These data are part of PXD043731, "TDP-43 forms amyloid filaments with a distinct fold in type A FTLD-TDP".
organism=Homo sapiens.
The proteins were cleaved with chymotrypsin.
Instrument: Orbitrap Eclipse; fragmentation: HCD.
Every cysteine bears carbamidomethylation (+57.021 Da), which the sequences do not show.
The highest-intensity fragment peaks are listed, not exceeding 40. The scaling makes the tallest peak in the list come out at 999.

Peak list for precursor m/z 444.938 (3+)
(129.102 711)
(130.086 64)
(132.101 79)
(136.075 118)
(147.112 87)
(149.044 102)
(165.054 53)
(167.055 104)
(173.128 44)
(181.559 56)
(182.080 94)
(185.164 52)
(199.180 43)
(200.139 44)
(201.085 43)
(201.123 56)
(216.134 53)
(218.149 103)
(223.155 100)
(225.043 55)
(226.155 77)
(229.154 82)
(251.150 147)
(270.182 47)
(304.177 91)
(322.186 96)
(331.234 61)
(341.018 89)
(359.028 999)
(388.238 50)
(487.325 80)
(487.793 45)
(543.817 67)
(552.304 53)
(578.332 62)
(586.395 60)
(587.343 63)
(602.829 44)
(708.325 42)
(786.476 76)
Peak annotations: 129.102 -> y1-H2O; 130.086 -> y1-NH3; 147.112 -> y1; 200.139 -> y2-H2O; 201.123 -> y2-NH3; 218.149 -> y2; 223.155 -> a2; 251.150 -> b2; 270.182 -> int GVI; 304.177 -> b3-H2O; 322.186 -> b3; 331.234 -> y3; 487.325 -> y5; 586.395 -> y6; 786.476 -> y8
Proposed peptide: HLAPKAEVGVIAK - 99%
Modifications: none; Molecular formula: C61H105N17O16; Share of listed intensity explained: 41%; Bonds covered: 8 of 12; Termini: one end was not made by the enzyme; Order not shown by the fragments: H1-L2, P4-K5, A6-E7, G9-V10